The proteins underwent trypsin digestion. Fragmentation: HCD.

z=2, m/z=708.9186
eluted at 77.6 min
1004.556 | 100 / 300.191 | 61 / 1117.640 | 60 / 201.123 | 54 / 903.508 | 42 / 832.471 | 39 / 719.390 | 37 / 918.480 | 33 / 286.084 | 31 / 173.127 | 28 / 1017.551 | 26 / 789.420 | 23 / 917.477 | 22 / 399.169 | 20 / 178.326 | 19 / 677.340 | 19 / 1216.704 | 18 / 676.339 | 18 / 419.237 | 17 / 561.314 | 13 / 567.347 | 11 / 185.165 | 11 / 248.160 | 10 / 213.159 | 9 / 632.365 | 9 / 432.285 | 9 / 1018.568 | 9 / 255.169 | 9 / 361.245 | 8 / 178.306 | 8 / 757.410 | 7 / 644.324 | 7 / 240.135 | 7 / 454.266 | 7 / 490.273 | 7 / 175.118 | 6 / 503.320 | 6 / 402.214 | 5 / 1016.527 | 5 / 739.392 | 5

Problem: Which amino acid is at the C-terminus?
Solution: Lysine (K)

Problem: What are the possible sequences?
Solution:
1. SLVITAISEAALTK | 0.99

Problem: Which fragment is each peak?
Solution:
| m/z | ion |
|---|---|
| 173.127 | a2 |
| 185.165 | internal LV-CO |
| 201.123 | b2 |
| 213.159 | internal LV |
| 248.160 | y2 |
| 300.191 | b3 |
| 361.245 | y3 |
| 432.285 | y4 |
| 503.320 | y5 |
| 567.347 | b6-H2O |
| 632.365 | y6 |
| 719.390 | y7 |
| 832.471 | y8 |
| 903.508 | y9 |
| 1004.556 | y10 |
| 1117.640 | y11 |
| 1216.704 | y12 |